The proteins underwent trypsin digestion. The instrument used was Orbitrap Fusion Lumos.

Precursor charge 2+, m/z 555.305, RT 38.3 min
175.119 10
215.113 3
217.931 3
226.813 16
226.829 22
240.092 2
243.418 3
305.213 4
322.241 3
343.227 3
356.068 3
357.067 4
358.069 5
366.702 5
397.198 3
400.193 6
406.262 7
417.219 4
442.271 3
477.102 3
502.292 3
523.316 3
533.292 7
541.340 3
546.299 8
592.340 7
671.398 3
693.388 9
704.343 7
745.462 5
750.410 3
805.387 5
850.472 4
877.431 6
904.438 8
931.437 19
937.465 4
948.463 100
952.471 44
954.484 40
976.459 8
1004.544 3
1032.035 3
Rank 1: (tmtpro)-TWTGQGR
Estimated probability: 0.95
Mods: a TMTpro tag on the N-terminus; Elemental formula: C42[13C]7H77N13[15N]2O14; Calculated monoisotopic mass: 1108.5950 Da; Bonds covered: 5 of 6; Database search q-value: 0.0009; Stretches of unproven order: Q5-G6
What each peak is: 175.119 -> y_1; 417.219 -> y_4; 704.343 -> y_6; 406.262 -> b_1; 592.340 -> b_2; 693.388 -> b_3; 750.410 -> b_4; 215.113 -> y_2-NH3; 400.193 -> y_4-NH3; 546.299 -> prec-H2O²⁺; 305.213 -> tag ion